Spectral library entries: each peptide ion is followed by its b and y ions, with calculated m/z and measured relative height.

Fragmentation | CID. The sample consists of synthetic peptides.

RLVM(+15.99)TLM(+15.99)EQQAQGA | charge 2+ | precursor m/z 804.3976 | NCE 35
- 275.135=5 y(3)
- 346.172=2 y(4)
- 369.261=4 b(3)
- 439.235=3 b(7)++
- 474.231=4 y(5)
- 516.296=6 b(4)
- 567.786=3 b(9)++
- 602.289=8 y(6)
- 617.344=6 b(5)
- 631.815=14 b(10)++
- 667.334=41 b(11)++
- 730.428=14 b(6)
- 731.332=100 y(7)
- 759.874=56 b(13)++
- 877.463=11 b(7)
- 878.367=15 y(8)
- 991.451=3 y(9)
- 1006.506=9 b(8)
- 1092.499=3 y(10)
- 1134.565=20 b(9)
- 1239.534=5 y(11)
- 1262.623=18 b(10)
- 1333.660=20 b(11)

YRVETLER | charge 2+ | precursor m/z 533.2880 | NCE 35
- 175.119=41 y(1)
- 259.650=2 y(4)++
- 274.645=2 b(4)++
- 304.162=15 y(2)
- 320.172=23 b(2)
- 325.169=1 b(5)++
- 417.246=8 y(3)
- 419.240=6 b(3)
- 446.232=1 b(7)++
- 451.756=10 y(7)++
- 518.293=60 y(4)
- 548.283=38 b(4)
- 647.336=38 y(5)
- 649.330=17 b(5)
- 746.404=100 y(6)
- 762.414=36 b(6)
- 891.457=100 b(7)

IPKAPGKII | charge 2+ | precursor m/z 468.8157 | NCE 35
- 211.144=5 b(2)
- 245.186=10 y(2)
- 282.679=2 b(6)++
- 339.239=7 b(3)
- 346.726=30 b(7)++
- 363.747=34 y(7)++
- 403.268=74 b(8)++
- 410.276=14 b(4)
- 412.274=100 y(8)++
- 527.355=21 y(5)
- 598.392=15 y(6)
- 692.445=22 b(7)
- 726.487=13 y(7)
- 805.529=3 b(8)
- 823.540=9 y(8)

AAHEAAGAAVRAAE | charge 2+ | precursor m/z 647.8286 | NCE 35
- 280.140=8 b(3)
- 409.183=17 b(4)
- 446.236=19 y(4)
- 480.220=24 b(5)
- 503.265=21 b(11)++
- 508.262=2 y(11)++
- 538.783=43 b(12)++
- 545.304=15 y(5)
- 551.257=40 b(6)
- 574.302=90 b(13)++
- 576.791=100 y(12)++
- 608.279=15 b(7)
- 612.310=6 y(13)++
- 616.341=31 y(6)
- 679.316=17 b(8)
- 687.378=12 y(7)
- 744.400=56 y(8)
- 750.353=14 b(9)
- 815.437=39 y(9)
- 849.421=16 b(10)
- 886.474=40 y(10)
- 1005.522=5 b(11)
- 1015.517=22 y(11)
- 1076.560=2 b(12)

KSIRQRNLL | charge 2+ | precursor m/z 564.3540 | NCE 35
- 385.243=24 b(6)++
- 400.248=4 y(6)++
- 442.265=80 b(7)++
- 456.791=20 y(7)++
- 485.319=100 b(4)
- 498.807=84 b(8)++
- 500.307=40 y(8)++
- 515.330=20 y(4)
- 643.389=28 y(5)
- 769.479=4 b(6)

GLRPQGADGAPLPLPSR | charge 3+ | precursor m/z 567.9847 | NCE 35
- 175.119=1 y(1)
- 285.174=11 y(5)++
- 327.214=2 b(3)
- 341.716=7 y(6)++
- 359.204=9 y(3)
- 390.242=100 y(7)++
- 398.209=1 b(8)++
- 425.761=3 y(8)++
- 426.720=3 b(9)++
- 454.272=9 y(9)++
- 462.238=99 b(10)++
- 472.288=11 y(4)
- 510.765=11 b(11)++
- 511.785=9 y(10)++
- 552.325=5 b(5)
- 615.833=3 b(13)++
- 639.844=1 y(13)++
- 672.375=8 b(14)++
- 680.384=2 b(7)
- 682.425=4 y(6)
- 688.370=2 y(14)++
- 764.418=2 b(16)++
- 779.477=63 y(7)
- 795.411=3 b(8)
- 822.963=2 y(16)++
- 852.432=1 b(9)
- 923.469=47 b(10)
- 1133.606=2 b(12)

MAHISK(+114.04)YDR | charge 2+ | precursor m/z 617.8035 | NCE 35
- 290.146=2 y(2)
- 340.144=24 b(3)
- 453.209=16 y(3)
- 516.765=100 y(7)++
- 540.260=4 b(5)
- 552.283=10 y(8)++
- 695.347=6 y(4)
- 782.398=52 b(6)
- 895.463=26 y(6)
- 945.461=2 b(7)
- 1032.522=3 y(7)
- 1060.488=4 b(8)

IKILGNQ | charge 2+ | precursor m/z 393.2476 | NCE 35
- 147.076=31 y(1)
- 242.186=31 b(2)
- 261.119=15 y(2)
- 263.192=2 b(5)++
- 318.141=92 y(3)
- 320.213=7 b(6)++
- 336.706=7 y(6)++
- 355.270=21 b(3)
- 431.225=25 y(4)
- 468.354=100 b(4)
- 525.376=11 b(5)
- 544.309=61 y(5)
- 639.419=16 b(6)
- 672.404=13 y(6)

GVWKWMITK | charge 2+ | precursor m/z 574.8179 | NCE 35
- 248.160=12 y(2)
- 343.176=8 b(3)
- 361.245=8 y(3)
- 403.733=2 y(6)++
- 471.271=3 b(4)
- 492.285=13 y(4)
- 496.773=100 y(7)++
- 501.765=3 b(8)++
- 546.307=7 y(8)++
- 657.351=6 b(5)
- 678.364=75 y(5)
- 788.391=11 b(6)
- 806.459=34 y(6)
- 901.475=22 b(7)
- 992.539=23 y(7)
- 1002.523=14 b(8)

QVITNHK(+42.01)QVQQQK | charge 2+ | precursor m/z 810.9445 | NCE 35
- 275.171=16 y(2)
- 341.218=6 b(3)
- 347.188=3 b(6)++
- 379.711=7 y(6)++
- 403.230=21 y(3)
- 432.240=2 b(7)++
- 531.289=46 y(4)
- 533.294=23 y(8)++
- 590.315=27 y(9)++
- 609.833=4 b(10)++
- 630.357=39 y(5)
- 640.839=49 y(10)++
- 673.862=7 b(11)++
- 693.368=14 b(6)
- 697.381=100 y(11)++
- 737.892=25 b(12)++
- 746.915=49 y(12)++
- 758.416=28 y(6)
- 863.473=34 b(7)
- 928.521=51 y(7)
- 991.532=33 b(8)
- 1065.580=46 y(8)
- 1090.600=23 b(9)
- 1179.623=34 y(9)
- 1218.659=41 b(10)
- 1280.671=38 y(10)
- 1346.718=15 b(11)
- 1393.755=14 y(11)